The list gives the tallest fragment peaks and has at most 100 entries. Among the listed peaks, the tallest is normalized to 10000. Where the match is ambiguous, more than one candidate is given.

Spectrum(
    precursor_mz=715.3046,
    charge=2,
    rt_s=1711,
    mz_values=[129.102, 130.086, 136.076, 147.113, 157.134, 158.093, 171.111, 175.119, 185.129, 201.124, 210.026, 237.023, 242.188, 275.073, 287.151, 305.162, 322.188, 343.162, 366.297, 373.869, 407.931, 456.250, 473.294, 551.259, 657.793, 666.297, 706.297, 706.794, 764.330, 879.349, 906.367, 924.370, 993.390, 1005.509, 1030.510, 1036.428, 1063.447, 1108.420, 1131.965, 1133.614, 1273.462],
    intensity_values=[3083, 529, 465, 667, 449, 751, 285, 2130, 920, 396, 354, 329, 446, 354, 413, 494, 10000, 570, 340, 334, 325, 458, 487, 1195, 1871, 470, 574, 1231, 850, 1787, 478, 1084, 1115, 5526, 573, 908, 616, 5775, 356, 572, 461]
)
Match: DSFREEDNDFR
Estimated probability: 99%
PTMs: none
Monoisotopic mass: 1428.5906 Da
Mass error: +2.8 ppm
Intensity explained: 60%
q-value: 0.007
Order not shown by the fragments: S2-R4
Peak annotations:
322.188 y2
1108.420 b9
175.119 y1
657.793 y10(2+)
879.349 b7
706.794 p-NH3(2+)
551.259 y4
993.390 b8
924.370 y7
764.330 b6
158.093 y1-NH3
1063.447 y8-NH3
706.297 p-H2O(2+)
305.162 y2-NH3
906.367 y7-H2O

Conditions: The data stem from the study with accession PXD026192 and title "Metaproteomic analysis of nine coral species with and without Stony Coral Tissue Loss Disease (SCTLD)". Conditions of this sample: organism: Pseudodiploria clivosa; material: coral nubbin (tissue with skeleton). Enzyme: trypsin. Instrument used: Orbitrap Fusion Lumos.